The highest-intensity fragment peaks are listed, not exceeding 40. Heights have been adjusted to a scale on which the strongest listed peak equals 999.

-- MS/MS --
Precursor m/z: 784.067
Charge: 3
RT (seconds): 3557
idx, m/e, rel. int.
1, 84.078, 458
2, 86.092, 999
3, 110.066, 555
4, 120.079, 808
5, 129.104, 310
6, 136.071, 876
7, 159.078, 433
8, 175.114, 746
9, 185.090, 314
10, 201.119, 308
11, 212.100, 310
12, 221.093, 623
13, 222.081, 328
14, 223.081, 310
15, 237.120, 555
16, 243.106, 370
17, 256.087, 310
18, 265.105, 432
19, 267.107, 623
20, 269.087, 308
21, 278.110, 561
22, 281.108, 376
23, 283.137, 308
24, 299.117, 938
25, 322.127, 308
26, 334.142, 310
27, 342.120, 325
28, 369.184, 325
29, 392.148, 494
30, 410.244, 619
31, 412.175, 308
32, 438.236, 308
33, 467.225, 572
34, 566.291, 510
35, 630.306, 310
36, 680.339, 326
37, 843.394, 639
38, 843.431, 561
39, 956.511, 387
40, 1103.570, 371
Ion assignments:
  120.079 immonium F
  175.114 y1
  843.394 y6
  467.225 y3
  566.291 y4
  956.511 y7
  1103.570 y8
  243.106 int. GAN
  680.339 y5
  129.104 a2
  438.236 b5-17
Candidate sequences:
1. VGANLVTYGVGTDFLYNVYER	0.90
Chemical formula: C108H160N26O33; Theoretical neutral mass: 2349.1641 Da; Share of listed intensity explained: 28%; Bond coverage: 7 of 20; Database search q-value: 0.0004; Neutral mass: 2349.179 Da; Order not shown by the fragments: V1-D13, Y19-E20

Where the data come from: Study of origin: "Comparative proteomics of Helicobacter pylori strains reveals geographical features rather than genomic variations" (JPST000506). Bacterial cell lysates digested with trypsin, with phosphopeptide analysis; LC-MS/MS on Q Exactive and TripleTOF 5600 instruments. Sample details: organism: Helicobacter pylori. Cleaved with trypsin.